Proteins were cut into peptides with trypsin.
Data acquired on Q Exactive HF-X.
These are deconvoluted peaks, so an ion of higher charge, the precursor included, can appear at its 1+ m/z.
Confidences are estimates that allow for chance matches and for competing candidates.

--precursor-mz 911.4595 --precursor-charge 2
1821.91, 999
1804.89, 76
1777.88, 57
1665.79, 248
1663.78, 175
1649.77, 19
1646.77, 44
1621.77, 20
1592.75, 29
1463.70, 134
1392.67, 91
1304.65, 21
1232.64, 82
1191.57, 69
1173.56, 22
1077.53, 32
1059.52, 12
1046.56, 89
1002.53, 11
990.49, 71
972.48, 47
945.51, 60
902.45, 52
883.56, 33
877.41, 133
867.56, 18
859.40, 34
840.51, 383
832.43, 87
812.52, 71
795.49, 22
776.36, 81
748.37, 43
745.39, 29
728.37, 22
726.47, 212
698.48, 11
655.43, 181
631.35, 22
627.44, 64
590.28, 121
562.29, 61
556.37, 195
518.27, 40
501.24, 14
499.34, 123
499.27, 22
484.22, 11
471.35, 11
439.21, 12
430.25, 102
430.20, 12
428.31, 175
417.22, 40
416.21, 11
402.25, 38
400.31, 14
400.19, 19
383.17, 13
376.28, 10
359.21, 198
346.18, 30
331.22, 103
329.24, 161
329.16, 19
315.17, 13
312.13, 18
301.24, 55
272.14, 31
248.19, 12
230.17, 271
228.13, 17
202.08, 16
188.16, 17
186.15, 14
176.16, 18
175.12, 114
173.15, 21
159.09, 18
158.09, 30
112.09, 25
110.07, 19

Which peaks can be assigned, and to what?
112.09: immonium R-NH3, 158.09: y1-NH3+, 159.09: immonium W, 175.12: y1+, 230.17: whole tag, 272.14: y2-NH3+, 315.17: int ISN, 329.16: y3-NH3+, 331.22: a1+, 346.18: y3+, 359.21: b1+, 400.19: y4-NH3+, 402.25: a2+, 416.21: int TISN, 417.22: y4+, 430.25: b2+, 501.24: y5-NH3+, 518.27: y5+, 562.29: a3+, 590.28: b3+, 631.35: y6+, 728.37: y7-NH3+, 745.39: y7+, 748.37: a4+, 776.36: b4+, 832.43: y8+, 859.40: b5-H2O+, 877.41: b5+, 902.45: parent-H2O++, 945.51: y9+, 972.48: b6-H2O+, 990.49: b6+, 1046.56: y10+, 1059.52: b7-H2O+, 1077.53: b7+, 1173.56: b8-H2O+, 1191.57: b8+, 1232.64: y11+, 1304.65: b9+, 1392.67: y12+, 1463.70: y13+, 1821.91: parent+

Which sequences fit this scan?
[TMT6plex]-EAC[Carbamidomethyl]WTISNITAGNR (confident, 99%)

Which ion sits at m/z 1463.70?
The peak at m/z 1463.70 is y13+: the last 13 residues (ACWTISNITAGNR), charge 1+.

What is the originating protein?
Importin subunit alpha-5 (KPNA1, P52294), residues 357 to 370 (not unique: other genes encoding it, 1).

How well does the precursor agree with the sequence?
The computed m/z is 911.4594; the error is therefore +0.1 ppm.

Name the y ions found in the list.
y1, y3, y4, y5, y6, y7, y8, y9, y10, y11, y12 and y13.